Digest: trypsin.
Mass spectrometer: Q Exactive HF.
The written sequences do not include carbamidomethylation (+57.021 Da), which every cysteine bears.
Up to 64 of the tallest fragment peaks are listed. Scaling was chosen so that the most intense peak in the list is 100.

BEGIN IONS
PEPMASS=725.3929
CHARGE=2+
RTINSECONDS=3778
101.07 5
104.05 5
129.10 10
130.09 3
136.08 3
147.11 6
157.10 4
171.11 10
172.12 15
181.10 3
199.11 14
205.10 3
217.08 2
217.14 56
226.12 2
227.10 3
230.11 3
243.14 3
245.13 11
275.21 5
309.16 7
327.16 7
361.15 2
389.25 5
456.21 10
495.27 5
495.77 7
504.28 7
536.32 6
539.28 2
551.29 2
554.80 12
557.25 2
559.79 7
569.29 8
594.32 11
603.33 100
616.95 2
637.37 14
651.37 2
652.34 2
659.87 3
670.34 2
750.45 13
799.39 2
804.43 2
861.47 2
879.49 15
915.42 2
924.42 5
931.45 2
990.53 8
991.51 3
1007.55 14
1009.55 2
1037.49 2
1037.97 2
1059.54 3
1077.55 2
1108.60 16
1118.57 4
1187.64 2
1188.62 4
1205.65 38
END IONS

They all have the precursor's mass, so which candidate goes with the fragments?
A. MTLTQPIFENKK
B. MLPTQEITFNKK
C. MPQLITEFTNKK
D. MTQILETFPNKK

Best fit: B

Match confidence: 99%
Fragment annotation:
101.07,immonium Q
104.05,immonium M
129.10,y1-18
130.09,y1-17
147.11,y1
171.11,internal PT-28
181.10,internal PT-18
199.11,internal PT
217.14,a2
230.11,internal TQ
243.14,internal NK
245.13,b2
275.21,y2
309.16,internal PTQ-18
327.16,internal PTQ
389.25,y3
456.21,internal PTQE
495.27,y8-18^2
495.77,y8-17^2
504.28,y8^2
536.32,y4
554.80,y9^2
569.29,internal PTQEI
594.32,y10-18^2
603.33,y10^2
637.37,y5
652.34,b11^2
659.87,y11^2
670.34,internal PTQEIT
750.45,y6
879.49,y7
990.53,y8-17
1007.55,y8
1108.60,y9
1187.64,y10-18
1188.62,y10-17
1205.65,y10